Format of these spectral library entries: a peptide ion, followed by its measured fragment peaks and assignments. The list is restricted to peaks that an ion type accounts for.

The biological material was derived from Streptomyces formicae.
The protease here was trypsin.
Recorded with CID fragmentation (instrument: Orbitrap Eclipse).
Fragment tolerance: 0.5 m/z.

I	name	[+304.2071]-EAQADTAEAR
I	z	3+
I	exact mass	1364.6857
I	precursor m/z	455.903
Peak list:
[375.1, 54] = y3; [434.2, 100] = b1; [446.2, 57] = y4; [450.0, 38] = precursor-H2O+++; [487.3, 52] = b7-H2O++ or b2-H2O
[505.3, 57] = b2; [547.3, 27] = y5; [633.4, 68] = b3; [662.4, 67] = y6
//
Estimated confidence: 0.99

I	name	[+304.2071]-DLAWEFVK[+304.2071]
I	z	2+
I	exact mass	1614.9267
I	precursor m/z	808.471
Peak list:
[420.2, 58] = b1; [451.3, 88] = y1; [533.3, 36] = b2; [550.4, 36] = y2; [604.4, 69] = b3
[697.5, 67] = y3; [762.5, 15] = a4; [790.4, 76] = b4; [791.4, 17] = b4 M+1; [799.5, 33] = precursor-H2O++
[826.5, 44] = y4; [919.5, 73] = b5; [1012.6, 69] = y5; [1013.5, 11] = y5 M+1; [1066.6, 60] = b6
[1083.6, 46] = y6; [1165.6, 100] = b7; [1166.6, 12] = b7 M+1; [1196.7, 68] = y7; [1197.7, 12] = y7 M+1
//
Estimated confidence: 0.99